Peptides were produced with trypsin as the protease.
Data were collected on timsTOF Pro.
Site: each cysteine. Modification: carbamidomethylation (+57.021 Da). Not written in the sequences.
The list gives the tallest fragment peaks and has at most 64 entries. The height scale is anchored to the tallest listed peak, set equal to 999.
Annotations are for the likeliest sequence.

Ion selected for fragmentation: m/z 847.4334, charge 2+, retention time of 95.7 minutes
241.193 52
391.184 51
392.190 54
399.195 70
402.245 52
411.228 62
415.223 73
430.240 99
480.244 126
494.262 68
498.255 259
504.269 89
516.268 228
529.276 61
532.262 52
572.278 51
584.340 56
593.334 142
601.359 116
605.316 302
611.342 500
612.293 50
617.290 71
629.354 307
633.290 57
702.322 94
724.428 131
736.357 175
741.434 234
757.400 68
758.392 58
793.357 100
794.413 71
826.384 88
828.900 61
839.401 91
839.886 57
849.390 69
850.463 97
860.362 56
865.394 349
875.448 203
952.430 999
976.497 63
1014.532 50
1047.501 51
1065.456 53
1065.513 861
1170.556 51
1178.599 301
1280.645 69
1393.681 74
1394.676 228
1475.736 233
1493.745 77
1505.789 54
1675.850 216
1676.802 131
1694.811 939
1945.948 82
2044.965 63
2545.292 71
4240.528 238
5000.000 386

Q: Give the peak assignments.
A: 391.184 (y3 +DEK); 504.269 (y4 +L); 605.316 (y5 +T); 736.357 (y6 +M); 865.394 (y7 +E); 952.430 (y8 +S); 1065.513 (y9 +L); 1178.599 (y10 +L); 1394.676 (y12 +DT); 1493.745 (y13 +V); 415.223 (b4); 516.268 (b5 +T); 629.354 (b6 +L); 1047.501 (y9-H2O); 1475.736 (y13-H2O); 498.255 (b5-H2O); 611.342 (b6-H2O); 724.428 (b7-H2O); 601.359 (a6)

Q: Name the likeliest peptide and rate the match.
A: SIVDTLLSEMTLDEK [99%]

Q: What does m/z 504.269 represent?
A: The peak at m/z 504.269 belongs to y4, i.e. the last 4 residues (LDEK), charge 1+.